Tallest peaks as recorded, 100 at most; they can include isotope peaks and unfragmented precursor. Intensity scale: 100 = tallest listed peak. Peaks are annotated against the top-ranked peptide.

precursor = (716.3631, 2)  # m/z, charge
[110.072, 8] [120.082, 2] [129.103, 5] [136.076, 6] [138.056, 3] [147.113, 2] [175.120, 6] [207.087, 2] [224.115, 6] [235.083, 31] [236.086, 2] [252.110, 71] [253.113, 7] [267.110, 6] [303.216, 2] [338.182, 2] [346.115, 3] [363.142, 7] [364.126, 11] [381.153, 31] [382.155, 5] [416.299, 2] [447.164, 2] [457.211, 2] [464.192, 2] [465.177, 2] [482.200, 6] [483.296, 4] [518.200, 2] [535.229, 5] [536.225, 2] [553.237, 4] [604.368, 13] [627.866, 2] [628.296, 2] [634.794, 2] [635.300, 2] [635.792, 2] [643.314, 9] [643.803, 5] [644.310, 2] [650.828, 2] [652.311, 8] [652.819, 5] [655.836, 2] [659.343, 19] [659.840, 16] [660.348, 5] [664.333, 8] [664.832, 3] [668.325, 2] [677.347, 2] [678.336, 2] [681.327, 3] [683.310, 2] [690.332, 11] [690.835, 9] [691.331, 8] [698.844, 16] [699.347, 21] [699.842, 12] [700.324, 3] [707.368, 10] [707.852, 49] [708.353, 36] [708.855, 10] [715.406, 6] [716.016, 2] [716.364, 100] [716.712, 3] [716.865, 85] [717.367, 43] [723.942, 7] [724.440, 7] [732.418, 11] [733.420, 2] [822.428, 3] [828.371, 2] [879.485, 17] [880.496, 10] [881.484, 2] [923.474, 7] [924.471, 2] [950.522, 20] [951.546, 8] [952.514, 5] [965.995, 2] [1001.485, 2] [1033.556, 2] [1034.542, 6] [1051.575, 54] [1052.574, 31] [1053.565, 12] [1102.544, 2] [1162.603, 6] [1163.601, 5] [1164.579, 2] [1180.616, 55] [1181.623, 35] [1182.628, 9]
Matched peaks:
147.113	y(1) +K
303.216	y(2) +R
416.299	y(3) +L
604.368	y(5) +GM
732.418	y(6) +Q
879.485	y(7) +F
950.522	y(8) +A
1051.575	y(9) +T
1180.616	y(10) +E
659.343	y(11)²⁺ +H
252.110	b(2) +NH
381.153	b(3) +E
482.200	b(4) +T
553.237	b(5) +A
828.371	b(7) +FQ
643.314	b(11)²⁺
129.103	y(1)-H2O
1033.556	y(9)-H2O
1034.542	y(9)-NH3
1162.603	y(10)-H2O
650.828	y(11)-NH3²⁺
235.083	b(2)-NH3
363.142	b(3)-H2O
364.126	b(3)-NH3
464.192	b(4)-H2O
465.177	b(4)-NH3
535.229	b(5)-H2O
634.794	b(11)-NH3²⁺
224.115	a(2)
707.368	p-H2O²⁺
707.852	p-NH3²⁺
716.364	p²⁺
267.110	internal-HE
110.072	Imm-H
120.082	Imm-F
236.086	b(2)-NH3 M+1
253.113	b(2) M+1
382.155	b(3) M+1
635.300	b(11)-NH3²⁺ M+1
659.840	y(11)²⁺ M+1
660.348	y(11)²⁺ M+2
708.353	p-NH3²⁺ M+1
708.855	p-NH3²⁺ M+2
716.865	p²⁺ M+1
717.367	p²⁺ M+2
733.420	y(6) M+1
880.496	y(7) M+1
1052.574	y(9) M+1
1163.601	y(10)-H2O M+1
1181.623	y(10) M+1
1182.628	y(10) M+2
Match: NHETAFQGMLRK, probability 99%
Matched intensity: 79%; Bonds covered: 10 of 11; Source protein: Induced myeloid leukemia cell differentiation protein Mcl-1 (MCL1, Q07820); Protein positions: 223-234; Stretches of unproven order: G8-M9

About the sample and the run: Source species: Homo sapiens. Cleavage enzyme: trypsin. The method of fragmentation was HCD.